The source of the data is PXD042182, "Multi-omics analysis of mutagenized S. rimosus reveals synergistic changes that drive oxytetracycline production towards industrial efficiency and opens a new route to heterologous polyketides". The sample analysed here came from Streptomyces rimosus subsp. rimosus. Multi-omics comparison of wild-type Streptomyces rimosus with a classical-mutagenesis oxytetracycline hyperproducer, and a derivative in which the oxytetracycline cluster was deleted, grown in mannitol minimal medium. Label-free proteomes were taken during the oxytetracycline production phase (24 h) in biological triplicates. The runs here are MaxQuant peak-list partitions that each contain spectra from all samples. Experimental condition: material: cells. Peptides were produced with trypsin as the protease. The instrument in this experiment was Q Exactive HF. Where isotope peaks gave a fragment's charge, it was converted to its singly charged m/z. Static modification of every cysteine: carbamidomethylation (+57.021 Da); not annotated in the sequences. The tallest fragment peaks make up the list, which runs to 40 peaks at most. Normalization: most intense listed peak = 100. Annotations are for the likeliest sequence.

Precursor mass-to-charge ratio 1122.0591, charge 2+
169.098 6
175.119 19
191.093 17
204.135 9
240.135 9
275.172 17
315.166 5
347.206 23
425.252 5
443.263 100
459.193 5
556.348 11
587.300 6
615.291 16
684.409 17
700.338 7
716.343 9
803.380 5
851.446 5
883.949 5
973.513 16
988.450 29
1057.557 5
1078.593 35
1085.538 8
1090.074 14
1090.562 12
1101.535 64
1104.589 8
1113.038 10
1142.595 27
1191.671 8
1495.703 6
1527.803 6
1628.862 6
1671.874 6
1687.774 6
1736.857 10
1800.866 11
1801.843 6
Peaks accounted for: y2 (204.135); y3 (275.172); y5 (443.263); y6 (556.348); y8 (684.409); y12 (1142.595); y16 (1527.803); y17 (1628.862); b6 (615.291); b7 (716.343); b8 (803.380); b10 (988.450); b11 (1101.535); b17 (1687.774); b18 (1800.866); y12-CH4SO (1078.593); b18-CH4SO (1736.857); a6 (587.300); internal PA (169.098); internal PAA (240.135); internal PM(ox)VD (459.193)
Sequence: SGAYVHTSGQLPM(ox)VDGALPAAGK, 90%
Molecular formula: C97H155N27O32S
Calculated mass: 2242.1052 Da
Error: -0.7 ppm
Backbone bonds with an ion: 10 of 22
From protein: Endoribonuclease L-PSP (SRIMR7_17825, A0ABY3Z2E4)
Residues: 31-53
Organism: Streptomyces rimosus
Measured neutral mass: 2242.104 Da